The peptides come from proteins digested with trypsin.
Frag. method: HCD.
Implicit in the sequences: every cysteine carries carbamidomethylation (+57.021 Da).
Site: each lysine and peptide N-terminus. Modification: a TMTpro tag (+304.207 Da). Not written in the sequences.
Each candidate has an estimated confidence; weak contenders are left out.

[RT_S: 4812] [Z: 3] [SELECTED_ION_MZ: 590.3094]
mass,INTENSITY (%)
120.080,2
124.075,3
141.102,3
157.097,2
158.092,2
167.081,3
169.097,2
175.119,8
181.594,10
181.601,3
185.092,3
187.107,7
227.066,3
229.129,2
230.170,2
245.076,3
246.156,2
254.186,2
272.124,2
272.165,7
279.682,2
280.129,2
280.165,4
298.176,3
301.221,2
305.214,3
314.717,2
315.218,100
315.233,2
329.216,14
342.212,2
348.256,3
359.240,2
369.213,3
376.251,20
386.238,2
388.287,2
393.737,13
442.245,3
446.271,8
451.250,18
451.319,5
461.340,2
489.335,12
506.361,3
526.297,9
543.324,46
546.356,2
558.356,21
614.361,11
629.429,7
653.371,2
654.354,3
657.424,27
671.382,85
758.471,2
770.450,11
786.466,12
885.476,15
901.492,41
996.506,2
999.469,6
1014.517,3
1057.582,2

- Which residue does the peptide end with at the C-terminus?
  R, arginine.

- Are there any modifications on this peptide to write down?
  Yes: phosphorylation on S3.

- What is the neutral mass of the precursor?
  The value is 1767.906 Da, the product of (m/z − 1.00728) and 3.

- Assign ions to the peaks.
  y1 +R 175.119, y2 +A 246.156, y3 +L 359.240, y4 +S 446.271, y5 +P 543.324, y5²⁺ 272.165, y6 +A 614.361, y7 +G 671.382, y8 +V 770.450, y9 +D 885.476, y10 +E 1014.517, b1 +A 376.251, b2 +L 489.335, b6 999.469, y1-NH3 158.092, y2-NH3 229.129, y3-NH3 342.212, y5-NH3 526.297, y7-H2O 653.371, y7-NH3 654.354, y10-H2O 996.506, b3-H3PO4 558.356, b4-H3PO4 657.424, b5-H3PO4 786.466, b6-H3PO4 901.492, b8-H3PO4 1057.582, a1 348.256, a2 461.340, int(AP-CO) 141.102, int(VG) 157.097, int(PS-H2O) 167.081, int(AP) 169.097, int(PS) 185.092, int(ED-H2O) 227.066, int(ED) 245.076, int(DVG) 272.124, int(PSL-H2O) 280.165, int(PSL) 298.176, int(APSL) 369.213, tag ion 305.214

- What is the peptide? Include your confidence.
  ALS[+79.9663]VEDVGAPSLAR
Chance of being right: 0.99

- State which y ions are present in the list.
  y1, y2, y3, y4, y5, y6, y7, y8, y9 and y10.

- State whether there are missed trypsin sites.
  Zero.

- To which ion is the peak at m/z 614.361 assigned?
  m/z 614.361 is identified as y6, representing the last 6 residues (APSLAR), charge 1+.

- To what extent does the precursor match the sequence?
  Theoretical m/z = 590.3104, thus error = -1.6 ppm.